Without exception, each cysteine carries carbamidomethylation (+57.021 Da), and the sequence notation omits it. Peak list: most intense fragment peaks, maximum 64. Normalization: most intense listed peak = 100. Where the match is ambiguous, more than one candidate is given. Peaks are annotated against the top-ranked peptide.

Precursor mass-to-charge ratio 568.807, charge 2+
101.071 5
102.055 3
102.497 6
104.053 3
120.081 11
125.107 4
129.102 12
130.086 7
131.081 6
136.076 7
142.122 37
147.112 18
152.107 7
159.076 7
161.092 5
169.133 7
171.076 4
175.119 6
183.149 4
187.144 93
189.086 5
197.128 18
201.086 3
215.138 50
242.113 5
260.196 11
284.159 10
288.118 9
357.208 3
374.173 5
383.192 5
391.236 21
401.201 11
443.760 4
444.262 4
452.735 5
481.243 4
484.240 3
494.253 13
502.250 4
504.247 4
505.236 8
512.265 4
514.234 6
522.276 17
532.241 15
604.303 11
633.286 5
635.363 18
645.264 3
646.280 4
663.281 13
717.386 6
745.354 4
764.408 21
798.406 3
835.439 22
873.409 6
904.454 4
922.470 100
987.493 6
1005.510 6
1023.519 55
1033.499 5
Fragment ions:
147.112	y1+
260.196	y2+
391.236	y3+
522.276	y4+
635.363	y5+
764.408	y6+
835.439	y7+
922.470	y8+
1023.519	y9+
512.265	y9++
215.138	b2+
502.250	b5+
129.102	y1-H2O+
130.086	y1-NH3+
904.454	y8-H2O+
452.735	y8-H2O++
1005.510	y9-H2O+
197.128	b2-H2O+
284.159	b3-H2O+
484.240	b5-H2O+
187.144	a2+
131.081	SA-CO internal
159.076	SA internal
161.092	TS-CO internal
171.076	TS-H2O internal
189.086	TS internal
201.086	AE internal
288.118	SAE internal
374.173	ELM internal
401.201	SAEL internal
102.055	imm E
104.053	imm M
First choice: ITSAELMMLK
Confidence: 0.99
Mods: none | Calculated monoisotopic mass: 1135.5981 Da | Intensity explained: 71% | Cleavages seen: 9 of 9 | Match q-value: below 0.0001 | Order taken from the database: none

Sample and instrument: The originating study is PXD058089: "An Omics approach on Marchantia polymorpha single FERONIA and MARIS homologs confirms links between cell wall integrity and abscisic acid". The sample originates from Marchantia polymorpha. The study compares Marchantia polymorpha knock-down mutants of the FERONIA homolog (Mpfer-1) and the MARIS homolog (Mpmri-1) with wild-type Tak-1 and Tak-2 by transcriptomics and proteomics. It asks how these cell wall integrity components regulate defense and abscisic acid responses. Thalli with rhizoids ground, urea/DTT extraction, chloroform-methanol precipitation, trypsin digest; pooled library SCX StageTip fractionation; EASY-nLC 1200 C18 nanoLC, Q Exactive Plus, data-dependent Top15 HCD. The peptides come from proteins digested with trypsin. MS2 spectra: HCD, acquired on Q Exactive Plus.